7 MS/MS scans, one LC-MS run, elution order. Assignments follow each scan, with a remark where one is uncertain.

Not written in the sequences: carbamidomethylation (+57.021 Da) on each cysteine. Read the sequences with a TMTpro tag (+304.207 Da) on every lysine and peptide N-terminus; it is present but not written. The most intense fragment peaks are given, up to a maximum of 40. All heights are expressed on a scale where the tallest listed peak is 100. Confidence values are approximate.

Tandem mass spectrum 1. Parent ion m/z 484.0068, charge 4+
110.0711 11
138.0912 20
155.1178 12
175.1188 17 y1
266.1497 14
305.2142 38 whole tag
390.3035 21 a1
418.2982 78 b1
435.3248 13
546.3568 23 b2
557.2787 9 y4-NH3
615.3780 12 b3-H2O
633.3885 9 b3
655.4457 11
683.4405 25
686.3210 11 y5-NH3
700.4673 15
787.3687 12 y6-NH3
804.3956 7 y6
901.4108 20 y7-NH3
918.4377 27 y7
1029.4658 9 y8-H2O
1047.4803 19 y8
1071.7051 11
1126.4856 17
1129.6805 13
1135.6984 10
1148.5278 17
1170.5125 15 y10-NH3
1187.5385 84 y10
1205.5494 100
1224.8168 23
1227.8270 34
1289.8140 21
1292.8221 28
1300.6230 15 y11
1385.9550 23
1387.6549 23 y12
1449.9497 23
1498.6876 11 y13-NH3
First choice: LQSIGT[-18.0106]ENTEENRR (prob. 70%); else LQSIGTE[-18.0106]NTEENRR (prob. 15%)
Localization is not certain.

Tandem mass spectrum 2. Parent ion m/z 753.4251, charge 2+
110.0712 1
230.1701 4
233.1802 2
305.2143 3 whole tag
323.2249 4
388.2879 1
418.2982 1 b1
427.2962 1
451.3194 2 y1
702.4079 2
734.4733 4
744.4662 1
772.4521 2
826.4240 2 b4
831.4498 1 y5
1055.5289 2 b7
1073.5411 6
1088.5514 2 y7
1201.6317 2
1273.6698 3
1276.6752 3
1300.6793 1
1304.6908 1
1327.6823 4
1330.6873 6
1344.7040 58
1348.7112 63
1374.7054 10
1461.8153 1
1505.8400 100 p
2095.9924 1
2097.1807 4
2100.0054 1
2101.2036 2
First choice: LQEETGAK, carrying a sodium ion in place of a proton (+21.982 Da) at an undetermined site (prob. 40%)

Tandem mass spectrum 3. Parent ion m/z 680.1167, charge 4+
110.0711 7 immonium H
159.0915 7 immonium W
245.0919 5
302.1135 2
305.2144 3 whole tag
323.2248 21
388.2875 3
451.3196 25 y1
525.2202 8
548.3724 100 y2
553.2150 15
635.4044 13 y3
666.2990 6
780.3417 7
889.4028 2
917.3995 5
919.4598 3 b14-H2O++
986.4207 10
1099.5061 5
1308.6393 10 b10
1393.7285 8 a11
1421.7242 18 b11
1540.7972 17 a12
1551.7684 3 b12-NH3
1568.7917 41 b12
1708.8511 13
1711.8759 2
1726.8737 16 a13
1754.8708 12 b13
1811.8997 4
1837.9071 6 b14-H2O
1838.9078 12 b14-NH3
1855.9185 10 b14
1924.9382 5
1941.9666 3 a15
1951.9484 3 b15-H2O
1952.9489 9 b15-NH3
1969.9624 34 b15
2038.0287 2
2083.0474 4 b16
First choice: FN[-17.0265]GGGHINHSIFWTNLSPK (prob. 35%); else FNGGGHIN[-17.0265]HSIFWTNLSPK (prob. 35%)
Localization is not certain.

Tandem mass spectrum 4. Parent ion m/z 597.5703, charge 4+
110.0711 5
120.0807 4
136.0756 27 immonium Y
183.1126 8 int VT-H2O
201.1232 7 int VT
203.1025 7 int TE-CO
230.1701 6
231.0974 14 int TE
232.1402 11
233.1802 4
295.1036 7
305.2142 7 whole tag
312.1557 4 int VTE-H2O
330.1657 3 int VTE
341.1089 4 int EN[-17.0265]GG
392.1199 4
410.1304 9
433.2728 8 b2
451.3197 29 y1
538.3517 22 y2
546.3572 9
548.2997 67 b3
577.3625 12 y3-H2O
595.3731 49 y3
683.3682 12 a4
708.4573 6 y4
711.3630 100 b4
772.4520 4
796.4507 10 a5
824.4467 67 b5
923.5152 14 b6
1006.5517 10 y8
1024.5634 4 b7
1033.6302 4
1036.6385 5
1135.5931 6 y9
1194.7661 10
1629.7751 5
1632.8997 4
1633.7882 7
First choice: GADYLVTEVEN[-17.0265]GGSLGSK (prob. 60%)

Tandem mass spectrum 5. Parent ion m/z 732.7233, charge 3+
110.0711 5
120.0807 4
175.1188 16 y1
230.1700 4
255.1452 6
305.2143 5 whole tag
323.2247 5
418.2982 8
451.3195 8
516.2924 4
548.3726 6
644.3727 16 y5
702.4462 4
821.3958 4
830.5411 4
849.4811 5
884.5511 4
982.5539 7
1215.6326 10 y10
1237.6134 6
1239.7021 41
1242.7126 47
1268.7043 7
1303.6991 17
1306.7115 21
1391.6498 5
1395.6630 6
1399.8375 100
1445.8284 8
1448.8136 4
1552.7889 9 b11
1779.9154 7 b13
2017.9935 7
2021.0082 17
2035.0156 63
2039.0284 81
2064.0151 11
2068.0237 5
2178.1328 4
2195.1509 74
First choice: ANLQIDQINTDLNLER, carrying a sodium ion in place of a proton (+21.982 Da) at an undetermined site (prob. 35%)

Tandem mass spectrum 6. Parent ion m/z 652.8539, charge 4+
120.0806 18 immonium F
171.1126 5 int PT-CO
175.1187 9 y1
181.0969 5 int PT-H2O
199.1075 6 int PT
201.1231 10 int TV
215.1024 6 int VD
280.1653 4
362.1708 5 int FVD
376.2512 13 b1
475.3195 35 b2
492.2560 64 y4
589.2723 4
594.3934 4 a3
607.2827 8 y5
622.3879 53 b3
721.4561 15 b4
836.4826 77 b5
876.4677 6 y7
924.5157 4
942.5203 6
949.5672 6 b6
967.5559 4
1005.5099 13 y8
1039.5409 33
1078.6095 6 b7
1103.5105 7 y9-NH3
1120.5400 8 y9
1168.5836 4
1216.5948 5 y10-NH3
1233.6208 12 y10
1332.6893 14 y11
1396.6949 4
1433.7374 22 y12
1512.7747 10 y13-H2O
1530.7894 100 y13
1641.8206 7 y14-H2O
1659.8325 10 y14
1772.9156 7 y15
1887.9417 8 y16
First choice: AVFVDLEPTVIDEIRN[+0.9840]GPYR (prob. 98%)

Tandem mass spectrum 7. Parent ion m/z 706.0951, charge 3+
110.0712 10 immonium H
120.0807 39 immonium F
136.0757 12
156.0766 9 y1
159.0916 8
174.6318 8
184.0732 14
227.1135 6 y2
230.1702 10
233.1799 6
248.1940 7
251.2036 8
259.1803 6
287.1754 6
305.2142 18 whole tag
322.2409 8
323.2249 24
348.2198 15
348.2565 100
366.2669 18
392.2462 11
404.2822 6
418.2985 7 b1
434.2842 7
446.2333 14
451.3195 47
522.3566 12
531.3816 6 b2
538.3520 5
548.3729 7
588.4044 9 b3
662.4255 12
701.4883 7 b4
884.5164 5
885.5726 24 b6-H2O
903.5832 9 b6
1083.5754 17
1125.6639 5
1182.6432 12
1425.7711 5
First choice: LLGLTTILSATALGFLAH (prob. 90%)

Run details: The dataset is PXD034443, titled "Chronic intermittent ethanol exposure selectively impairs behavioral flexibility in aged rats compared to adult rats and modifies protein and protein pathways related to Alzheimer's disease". The sample analysed here came from Rattus norvegicus. Proteolysis was carried out with trypsin. The instrument in this experiment was Q Exactive HF.